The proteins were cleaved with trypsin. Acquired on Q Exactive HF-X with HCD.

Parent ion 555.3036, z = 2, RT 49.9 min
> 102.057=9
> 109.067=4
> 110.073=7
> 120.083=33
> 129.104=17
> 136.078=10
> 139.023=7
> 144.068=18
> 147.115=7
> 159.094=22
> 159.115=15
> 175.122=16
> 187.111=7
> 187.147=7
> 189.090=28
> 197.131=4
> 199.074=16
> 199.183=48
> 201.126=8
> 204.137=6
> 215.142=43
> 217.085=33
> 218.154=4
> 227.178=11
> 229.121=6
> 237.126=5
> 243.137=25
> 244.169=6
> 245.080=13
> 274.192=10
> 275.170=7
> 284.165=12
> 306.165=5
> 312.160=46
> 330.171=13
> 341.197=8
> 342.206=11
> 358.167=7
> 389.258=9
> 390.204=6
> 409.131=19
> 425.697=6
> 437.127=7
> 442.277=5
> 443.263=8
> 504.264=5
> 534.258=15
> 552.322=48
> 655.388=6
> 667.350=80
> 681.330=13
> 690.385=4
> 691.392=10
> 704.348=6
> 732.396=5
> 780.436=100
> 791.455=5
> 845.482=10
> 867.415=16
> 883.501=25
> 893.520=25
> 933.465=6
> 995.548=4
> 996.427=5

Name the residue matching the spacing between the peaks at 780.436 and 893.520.
The step is 113.084; leucine or isoleucine (L/I) has residue mass 113.084 and matches it.

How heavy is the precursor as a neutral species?
1108.593 Da, from (m/z − 1.00728) × 2.

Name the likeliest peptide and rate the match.
DTIIDYTIR
ID confidence: 0.99

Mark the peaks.
  136.078 immonium Y
  175.122 y(1)
  187.147 internal TI-CO
  189.090 a(2)
  197.131 internal TI-H2O
  199.074 b(2)-H2O
  199.183 internal II-CO
  201.126 internal ID-CO
  215.142 internal TI
  217.085 b(2)
  227.178 internal II
  229.121 internal ID
  312.160 b(3)-H2O
  330.171 b(3)
  342.206 internal IID
  389.258 y(3)
  552.322 y(4)
  667.350 y(5)
  780.436 y(6)
  893.520 y(7)
Likely also present: IEDELEDLAEYHGK, charge 3, m/z 554.27; its peaks: y(1) 147.115, y(2) 204.137, b(2) 243.137, y(3) 341.197, b(3) 358.167, y(4) 504.264, y(6) 704.348